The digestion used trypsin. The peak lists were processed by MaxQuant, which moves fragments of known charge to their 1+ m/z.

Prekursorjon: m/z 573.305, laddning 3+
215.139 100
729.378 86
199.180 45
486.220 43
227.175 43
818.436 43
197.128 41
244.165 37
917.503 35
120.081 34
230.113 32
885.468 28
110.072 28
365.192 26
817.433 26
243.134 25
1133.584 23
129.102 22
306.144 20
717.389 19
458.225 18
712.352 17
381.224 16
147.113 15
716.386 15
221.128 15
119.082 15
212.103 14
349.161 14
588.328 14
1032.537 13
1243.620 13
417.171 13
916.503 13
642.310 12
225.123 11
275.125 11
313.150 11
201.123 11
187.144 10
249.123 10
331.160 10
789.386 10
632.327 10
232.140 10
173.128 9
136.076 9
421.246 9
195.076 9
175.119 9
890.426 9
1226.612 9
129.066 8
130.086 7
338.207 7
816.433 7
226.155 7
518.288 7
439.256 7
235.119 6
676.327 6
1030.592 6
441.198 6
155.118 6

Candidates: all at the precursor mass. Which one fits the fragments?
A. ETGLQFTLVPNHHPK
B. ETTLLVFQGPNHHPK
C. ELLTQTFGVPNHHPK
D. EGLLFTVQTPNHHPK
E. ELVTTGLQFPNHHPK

ELLTQTFGVPNHHPK, candidate C. b and y ions matched in the spectrum: 8 for A, 7 for B, 11 for C, 7 for D and 8 for E.

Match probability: 99%
Fragment annotation:
- 110.072: imm H
- 120.081: imm F
- 129.102: y1-H2O
- 130.086: y1-NH3
- 147.113: y1
- 197.128: internal-VP
- 199.180: internal-LL-CO
- 212.103: internal-PN
- 215.139: a2
- 221.128: internal-TF-CO
- 225.123: b2-H2O
- 226.155: y2-H2O
- 227.175: internal-LL
- 230.113: internal-TQ
- 235.119: internal-HP
- 243.134: b2
- 244.165: y2
- 249.123: internal-TF
- 275.125: internal-HH
- 306.144: internal-TFG
- 313.150: internal-TQT-H2O
- 331.160: internal-TQT
- 338.207: b3-H2O
- 349.161: internal-PNH
- 365.192: y6++
- 381.224: y3
- 439.256: b4-H2O
- 486.220: internal-PNHH
- 518.288: y4
- 632.327: y5
- 712.352: y6-NH3
- 729.378: y6
- 885.468: y8
- 1032.537: y9
- 1133.584: y10